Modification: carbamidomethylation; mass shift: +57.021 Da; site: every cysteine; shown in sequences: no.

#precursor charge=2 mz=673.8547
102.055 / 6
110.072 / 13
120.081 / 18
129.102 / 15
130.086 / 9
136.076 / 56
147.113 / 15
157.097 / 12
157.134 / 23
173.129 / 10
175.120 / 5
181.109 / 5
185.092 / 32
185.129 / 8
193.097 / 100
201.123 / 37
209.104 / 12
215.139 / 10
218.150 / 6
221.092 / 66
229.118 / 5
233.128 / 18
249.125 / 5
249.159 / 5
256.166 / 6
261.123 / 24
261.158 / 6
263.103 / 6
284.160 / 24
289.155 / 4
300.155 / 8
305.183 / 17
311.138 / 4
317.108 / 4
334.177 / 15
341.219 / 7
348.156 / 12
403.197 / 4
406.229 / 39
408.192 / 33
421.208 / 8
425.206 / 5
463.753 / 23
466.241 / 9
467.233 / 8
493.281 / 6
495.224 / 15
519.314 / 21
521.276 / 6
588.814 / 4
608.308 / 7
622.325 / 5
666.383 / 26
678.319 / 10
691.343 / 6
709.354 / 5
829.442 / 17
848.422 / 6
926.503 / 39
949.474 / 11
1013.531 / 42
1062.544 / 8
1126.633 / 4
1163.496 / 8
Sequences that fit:
* GYISPYFITSAK - 0.99
Mods: none
Formula: C65H95N13O18
Error: +2.3 ppm
Cleavages seen: 10 of 11
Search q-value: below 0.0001
Measured neutral mass: 1345.695 Da
Order not shown by the fragments: G1-Y2
Ion assignments: 120.081 [immonium F]; 129.102 [y1-H2O]; 130.086 [y1-NH3]; 136.076 [immonium Y]; 147.113 [y1]; 157.097 [SP-CO internal]; 185.092 [SP internal]; 193.097 [a2]; 201.123 [y2-NH3]; 215.139 [IT internal]; 218.150 [y2]; 221.092 [b2]; 233.128 [PY-CO internal]; 261.123 [PY internal]; 261.158 [FI internal]; 305.183 [y3]; 311.138 [YF internal]; 334.177 [b3]; 348.156 [SPY internal]; 403.197 [b4-H2O]; 406.229 [y4]; 408.192 [PYF internal]; 421.208 [b4]; 463.753 [y8^2]; 495.224 [SPYF internal]; 519.314 [y5]; 521.276 [PYFI internal]; 622.325 [PYFIT internal]; 666.383 [y6]; 709.354 [PYFITS internal]; 829.442 [y7]; 926.503 [y8]; 1013.531 [y9]

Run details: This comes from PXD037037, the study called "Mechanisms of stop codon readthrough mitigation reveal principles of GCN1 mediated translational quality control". Species in the dataset: Caenorhabditis elegans and Homo sapiens. Digestion of the proteins employed trypsin. Instrument used: Q Exactive HF. Fragmentation used: HCD.